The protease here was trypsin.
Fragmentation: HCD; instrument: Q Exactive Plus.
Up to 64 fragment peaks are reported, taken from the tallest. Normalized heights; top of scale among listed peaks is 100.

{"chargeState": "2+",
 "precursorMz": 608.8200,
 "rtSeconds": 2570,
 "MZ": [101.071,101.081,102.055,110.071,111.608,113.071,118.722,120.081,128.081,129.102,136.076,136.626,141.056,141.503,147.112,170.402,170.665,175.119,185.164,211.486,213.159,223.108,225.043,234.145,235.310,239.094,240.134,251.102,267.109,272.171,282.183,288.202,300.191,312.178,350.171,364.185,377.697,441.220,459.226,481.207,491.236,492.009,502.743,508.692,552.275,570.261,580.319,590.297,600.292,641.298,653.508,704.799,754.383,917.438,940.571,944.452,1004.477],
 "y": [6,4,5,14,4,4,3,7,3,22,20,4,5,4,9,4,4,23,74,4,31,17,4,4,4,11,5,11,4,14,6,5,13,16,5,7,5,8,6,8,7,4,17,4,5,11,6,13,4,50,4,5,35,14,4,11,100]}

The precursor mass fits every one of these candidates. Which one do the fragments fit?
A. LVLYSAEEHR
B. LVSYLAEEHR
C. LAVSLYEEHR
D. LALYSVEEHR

B, sequence LVSYLAEEHR. How many b and y ions does each candidate match? 9 for A, 14 for B, 5 for C and 5 for D.

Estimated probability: 0.99
Ion assignments:
| m/z | ion |
|---|---|
| 175.119 | y1 |
| 312.178 | y2 |
| 441.220 | y3 |
| 570.261 | y4 |
| 641.298 | y5 |
| 754.383 | y6 |
| 377.697 | y6^2 |
| 917.438 | y7 |
| 459.226 | y7^2 |
| 1004.477 | y8 |
| 502.743 | y8^2 |
| 552.275 | y9^2 |
| 213.159 | b2 |
| 300.191 | b3 |
| 282.183 | b3-H2O |
| 185.164 | a2 |
| 223.108 | int(SY-CO) |
| 251.102 | int(SY) |
| 267.109 | int(EH) |
| 350.171 | int(VSY) |
| 364.185 | int(SYL) |
| 102.055 | imm(E) |
| 110.071 | imm(H) |
| 136.076 | imm(Y) |